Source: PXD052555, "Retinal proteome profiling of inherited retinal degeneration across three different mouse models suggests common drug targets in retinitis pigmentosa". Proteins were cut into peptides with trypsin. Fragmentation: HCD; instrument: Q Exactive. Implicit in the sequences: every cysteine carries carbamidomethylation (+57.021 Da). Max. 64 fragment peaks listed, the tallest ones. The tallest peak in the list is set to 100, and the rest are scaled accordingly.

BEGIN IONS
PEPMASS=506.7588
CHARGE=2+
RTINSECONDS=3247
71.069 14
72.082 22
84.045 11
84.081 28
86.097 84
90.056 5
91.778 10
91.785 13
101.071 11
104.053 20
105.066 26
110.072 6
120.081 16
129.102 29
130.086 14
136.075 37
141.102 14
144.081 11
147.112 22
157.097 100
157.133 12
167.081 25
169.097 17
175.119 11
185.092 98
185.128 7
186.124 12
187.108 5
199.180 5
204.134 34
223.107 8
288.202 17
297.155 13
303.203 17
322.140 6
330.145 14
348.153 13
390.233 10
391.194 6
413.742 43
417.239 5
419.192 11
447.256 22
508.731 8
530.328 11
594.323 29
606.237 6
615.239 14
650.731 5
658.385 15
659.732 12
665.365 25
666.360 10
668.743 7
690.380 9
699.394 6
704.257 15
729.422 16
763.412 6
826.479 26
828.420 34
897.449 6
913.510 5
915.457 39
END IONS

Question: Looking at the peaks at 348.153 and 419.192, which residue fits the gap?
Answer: gap=71.039; residue=alanine (A); residue mass=71.037

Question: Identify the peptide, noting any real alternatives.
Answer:
1) PSYAFGSVGK (0.99)

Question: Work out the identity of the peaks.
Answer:
72.08 imm V
84.08 imm K-NH3
120.08 imm F
129.10 y1-H2O
130.09 y1-NH3
136.08 imm Y
147.11 y1
157.10 a2
167.08 b2-H2O
185.09 b2
186.12 y2-H2O
187.11 y2-NH3
204.13 y2
303.20 y3
322.14 int(SYA)
330.15 b3-H2O
348.15 b3
390.23 y4
391.19 a4
419.19 b4
447.26 y5
594.32 y6
665.37 y7
828.42 y8
897.45 y9-H2O
915.46 y9

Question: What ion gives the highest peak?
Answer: That peak, m/z 157.097, is a2: the first 2 residues (PS), charge 1+, minus CO.

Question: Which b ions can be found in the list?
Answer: b2, b3 and b4.